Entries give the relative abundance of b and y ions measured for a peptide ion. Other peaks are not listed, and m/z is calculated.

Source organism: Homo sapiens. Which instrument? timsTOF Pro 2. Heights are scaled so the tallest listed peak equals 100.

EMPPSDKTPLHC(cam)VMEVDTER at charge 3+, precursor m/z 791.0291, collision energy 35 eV
(261.090,45) "b2" / (358.143,18) "b3" / (746.850,35) "b13 2+" / (748.347,100) "y6" / (785.350,33) "b7"
(879.388,18) "y7" / (926.426,34) "b16 2+" / (983.939,29) "b17 2+" / (1007.472,30) "y17 2+" / (1055.998,32) "y18 2+"
(1098.984,16) "b19 2+" / (1138.487,24) "y9"

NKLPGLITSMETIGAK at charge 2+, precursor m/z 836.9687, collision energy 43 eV
(218.150,100) "y2" / (243.145,91) "b2" / (356.229,96) "b3" / (489.303,73) "y5" / (623.388,55) "b6"
(736.472,67) "b7" / (749.386,54) "y7" / (836.418,75) "y8" / (837.519,52) "b8" / (924.551,22) "b9"
(937.466,73) "y9" / (1050.550,48) "y10" / (1055.592,63) "b10" / (1220.656,55) "y12" / (1317.708,67) "y13"
(1430.792,89) "y14"

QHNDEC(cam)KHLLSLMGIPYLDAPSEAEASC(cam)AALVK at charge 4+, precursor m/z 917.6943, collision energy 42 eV
(359.265,53) "y3" / (501.340,39) "y5" / (510.263,87) "y10 2+" / (666.827,94) "y13 2+" / (702.345,100) "y14 2+"
(748.402,79) "y7" / (816.401,52) "y16 2+" / (819.439,78) "y8" / (832.388,76) "b14 2+" / (888.930,60) "b15 2+"
(946.459,30) "y18 2+" / (948.482,21) "y9" / (1018.988,49) "b17 2+" / (1019.519,46) "y10" / (1075.530,81) "b18 2+"
(1148.562,56) "y11" / (1162.506,56) "b9" / (1168.562,63) "b20 2+" / (1235.594,62) "y12" / (1260.604,8) "b22 2+"
(1325.125,61) "b23 2+" / (1332.646,51) "y13" / (1360.644,45) "b24 2+" / (1362.622,63) "b11" / (1403.683,42) "y14"

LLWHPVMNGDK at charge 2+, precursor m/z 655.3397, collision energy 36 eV
(319.161,32) "y3" / (413.255,25) "b3" / (433.204,43) "y4" / (550.314,33) "b4" / (564.245,38) "y5"
(663.313,38) "y6" / (746.435,22) "b6" / (760.366,100) "y7" / (877.475,32) "b7" / (897.425,33) "y8"
(991.518,15) "b8" / (1048.540,51) "b9" / (1083.504,50) "y9" / (1163.567,40) "b10" / (1196.588,34) "y10"

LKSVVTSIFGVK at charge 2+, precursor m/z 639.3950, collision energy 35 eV
(303.203,54) "y3" / (329.218,100) "b3" / (450.271,35) "y4" / (527.355,60) "b5" / (563.355,19) "y5"
(650.387,41) "y6" / (751.435,47) "y7" / (828.519,37) "b8" / (850.503,12) "y8" / (949.572,26) "y9"
(1032.609,5) "b10" / (1036.604,30) "y10"

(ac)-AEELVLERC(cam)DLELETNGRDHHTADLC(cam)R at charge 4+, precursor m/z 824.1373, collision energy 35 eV
(372.140,46) "b3" / (436.706,100) "y7 2+" / (485.224,44) "b4" / (505.235,88) "y8 2+" / (584.293,64) "b5"
(634.298,38) "y5" / (669.310,74) "y11 2+" / (697.377,43) "b6" / (735.345,69) "y6" / (776.855,61) "y13 2+"
(826.419,74) "b7" / (841.377,50) "y14 2+" / (897.919,59) "y15 2+" / (962.440,27) "y16 2+" / (1018.982,44) "y17 2+"
(1143.039,87) "b19 2+" / (1257.578,35) "b10"

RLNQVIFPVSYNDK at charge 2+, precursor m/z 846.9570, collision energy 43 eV
(262.140,100) "y2" / (512.294,17) "b4" / (539.246,36) "y4" / (626.278,48) "y5" / (724.446,66) "b6"
(725.346,42) "y6" / (822.399,21) "y7" / (871.515,22) "b7" / (968.568,19) "b8" / (969.468,25) "y8"
(1067.636,33) "b9" / (1317.731,42) "b11"

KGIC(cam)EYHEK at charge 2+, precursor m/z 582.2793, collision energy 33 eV
(276.155,64) "y2" / (299.208,56) "b3" / (459.238,54) "b4" / (576.278,100) "y4" / (705.320,44) "y5"
(751.344,40) "b6" / (865.351,15) "y6" / (888.403,35) "b7" / (978.435,40) "y7" / (1017.446,36) "b8"
(1035.456,47) "y8"

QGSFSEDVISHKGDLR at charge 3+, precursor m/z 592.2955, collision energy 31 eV
(288.203,23) "y2" / (363.206,34) "y6 2+" / (406.722,4) "y7 2+" / (460.251,19) "y4" / (463.264,25) "y8 2+"
(512.799,53) "y9 2+" / (570.312,35) "y10 2+" / (588.346,25) "y5" / (634.833,47) "y11 2+" / (678.349,100) "y12 2+"
(725.405,4) "y6" / (751.289,36) "b7" / (751.884,41) "y13 2+" / (795.400,45) "y14 2+" / (812.437,16) "y7"
(823.910,57) "y15 2+" / (925.521,18) "y8" / (1139.617,49) "y10"

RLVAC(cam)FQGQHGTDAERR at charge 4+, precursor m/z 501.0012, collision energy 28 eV
(266.154,19) "y4 2+" / (323.667,25) "y5 2+" / (331.220,17) "y2" / (369.261,20) "b3" / (374.191,27) "y6 2+"
(402.702,34) "y7 2+" / (440.298,20) "b4" / (471.231,23) "y8 2+" / (531.300,22) "y4" / (535.260,31) "y9 2+"
(563.771,100) "y10 2+" / (600.329,27) "b5" / (627.800,39) "y11 2+" / (627.812,12) "b11 2+" / (701.335,26) "y12 2+"
(735.849,18) "b13 2+" / (747.374,10) "y6" / (747.397,23) "b6" / (781.350,27) "y13 2+" / (804.396,12) "y7"
(875.456,11) "b7" / (932.477,3) "b8" / (1060.536,12) "b9"

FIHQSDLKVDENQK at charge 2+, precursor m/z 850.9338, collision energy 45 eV
(389.214,41) "y3" / (398.219,58) "b3" / (518.257,100) "y4" / (526.277,68) "b4" / (633.284,50) "y5"
(728.336,45) "b6" / (732.352,73) "y6" / (841.420,91) "b7" / (860.447,44) "y7" / (969.515,59) "b8"
(973.531,84) "y8" / (1068.584,48) "b9" / (1088.558,14) "y9" / (1175.590,53) "y10" / (1183.611,60) "b10"
(1303.649,22) "y11"

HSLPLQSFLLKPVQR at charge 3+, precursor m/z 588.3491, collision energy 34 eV
(225.098,28) "b2" / (303.178,43) "y2" / (314.200,69) "y5 2+" / (338.182,46) "b3" / (370.742,48) "y6 2+"
(382.208,40) "b7 2+" / (402.246,31) "y3" / (435.235,41) "b4" / (455.743,51) "b8 2+" / (499.299,100) "y4"
(500.819,55) "y8 2+" / (512.285,49) "b9 2+" / (544.335,54) "y9 2+" / (548.319,48) "b5" / (608.364,41) "y10 2+"
(627.394,100) "y5" / (664.906,31) "y11 2+" / (676.378,28) "b6" / (681.401,27) "b12 2+" / (713.432,55) "y12 2+"
(740.478,99) "y6" / (763.410,46) "b7" / (769.974,29) "y13 2+" / (853.562,39) "y7" / (910.478,31) "b8"
(1000.630,27) "y8" / (1023.562,40) "b9" / (1087.662,40) "y9" / (1136.646,20) "b10" / (1215.721,28) "y10"
(1328.805,36) "y11" / (1425.858,29) "y12"